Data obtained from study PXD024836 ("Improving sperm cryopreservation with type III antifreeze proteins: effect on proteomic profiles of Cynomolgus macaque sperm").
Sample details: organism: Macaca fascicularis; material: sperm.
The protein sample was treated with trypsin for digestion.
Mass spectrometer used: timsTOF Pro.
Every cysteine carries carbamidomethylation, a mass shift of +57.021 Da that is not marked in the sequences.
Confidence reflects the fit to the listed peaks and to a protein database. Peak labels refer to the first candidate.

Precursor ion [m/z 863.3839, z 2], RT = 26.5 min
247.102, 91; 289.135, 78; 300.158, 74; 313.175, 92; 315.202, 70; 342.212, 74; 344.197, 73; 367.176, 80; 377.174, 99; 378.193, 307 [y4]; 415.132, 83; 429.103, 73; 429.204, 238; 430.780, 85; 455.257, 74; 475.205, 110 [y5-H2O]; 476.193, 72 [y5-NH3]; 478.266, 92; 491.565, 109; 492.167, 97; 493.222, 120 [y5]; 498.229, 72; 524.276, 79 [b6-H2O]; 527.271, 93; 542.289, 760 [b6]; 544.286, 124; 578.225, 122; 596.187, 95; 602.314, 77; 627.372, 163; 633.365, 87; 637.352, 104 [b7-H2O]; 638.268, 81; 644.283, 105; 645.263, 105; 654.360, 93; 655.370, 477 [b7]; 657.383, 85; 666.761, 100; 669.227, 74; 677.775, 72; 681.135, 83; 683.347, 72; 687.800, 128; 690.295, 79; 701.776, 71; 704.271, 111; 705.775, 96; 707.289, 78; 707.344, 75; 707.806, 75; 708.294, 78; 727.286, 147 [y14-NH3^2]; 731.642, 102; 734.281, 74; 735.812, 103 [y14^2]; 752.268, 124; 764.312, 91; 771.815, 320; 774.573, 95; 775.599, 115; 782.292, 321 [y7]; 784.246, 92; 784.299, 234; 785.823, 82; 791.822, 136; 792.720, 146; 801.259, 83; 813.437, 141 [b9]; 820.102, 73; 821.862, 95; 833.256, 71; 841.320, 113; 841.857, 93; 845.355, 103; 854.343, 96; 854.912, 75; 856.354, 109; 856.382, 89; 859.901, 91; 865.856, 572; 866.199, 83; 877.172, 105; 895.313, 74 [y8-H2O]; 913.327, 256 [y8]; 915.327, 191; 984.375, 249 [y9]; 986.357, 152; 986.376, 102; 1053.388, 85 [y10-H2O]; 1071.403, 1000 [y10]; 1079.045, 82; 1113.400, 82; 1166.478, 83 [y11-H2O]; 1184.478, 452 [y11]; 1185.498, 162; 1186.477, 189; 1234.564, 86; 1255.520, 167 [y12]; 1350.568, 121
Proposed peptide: IAASQAISAMCEN[Deamidated]SGSK (0.98)
Modifications: deamidation on N13
Explained intensity: 37%
Cleavages seen: 9 of 16
Neutral mass: 1724.753 Da
Residues the ladder does not order: I1-A3, S4-Q5, C11-E12, S14-K17